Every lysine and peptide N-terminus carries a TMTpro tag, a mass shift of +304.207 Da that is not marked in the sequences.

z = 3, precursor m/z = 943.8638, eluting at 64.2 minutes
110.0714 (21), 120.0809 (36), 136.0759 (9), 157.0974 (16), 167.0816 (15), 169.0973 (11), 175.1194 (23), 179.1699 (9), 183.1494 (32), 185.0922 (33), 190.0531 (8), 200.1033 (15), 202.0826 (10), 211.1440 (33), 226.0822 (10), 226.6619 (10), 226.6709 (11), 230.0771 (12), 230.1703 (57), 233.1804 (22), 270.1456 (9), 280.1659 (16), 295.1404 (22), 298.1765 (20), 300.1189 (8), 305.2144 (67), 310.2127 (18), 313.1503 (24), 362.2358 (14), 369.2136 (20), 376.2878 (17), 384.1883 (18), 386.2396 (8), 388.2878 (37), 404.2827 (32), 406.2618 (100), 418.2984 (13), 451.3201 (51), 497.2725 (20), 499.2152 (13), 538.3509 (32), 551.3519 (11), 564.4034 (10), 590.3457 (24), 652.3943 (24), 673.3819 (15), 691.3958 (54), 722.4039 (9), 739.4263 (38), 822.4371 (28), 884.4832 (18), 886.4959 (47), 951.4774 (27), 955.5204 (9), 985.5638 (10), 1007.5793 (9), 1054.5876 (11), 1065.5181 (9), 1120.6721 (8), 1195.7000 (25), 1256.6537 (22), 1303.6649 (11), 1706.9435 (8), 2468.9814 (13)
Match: VFAFDAVSKPGMDYELK
Conf.: near certain, 99%
Alternative assignments: none close
PTMs: only the fixed ones
Chemical formula: C113[13C]21H208N22[15N]6O35S
Monoisotopic mass: 2828.5604 Da
Explained intensity: 21%
Bonds covered: 8 of 16
From protein: Probable E3 ubiquitin-protein ligase IRF2BPL (IRF2BPL, Q9H1B7)
Protein positions: 402-418
Taxon: Homo sapiens
Residues whose order the peaks leave open: A3-D5, S8-K9, P10-E15
Fragment assignments:
  120.0809 Imm-F
  136.0759 Imm-Y
  305.2144 intact tag
  376.2878 a1
  404.2827 b1
  451.3201 y1
  551.3519 b2
  564.4034 y2
  884.4832 b5
  955.5204 b6
  1054.5876 b7
  1256.6537 y8

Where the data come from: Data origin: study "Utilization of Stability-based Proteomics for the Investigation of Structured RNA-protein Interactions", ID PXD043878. Source species: Homo sapiens. Conditions of this sample: strain: LNCaP; material: nuclear lysate. Digestion: trypsin. Acquisition details: instrument Orbitrap Exploris 480, fragmentation HCD.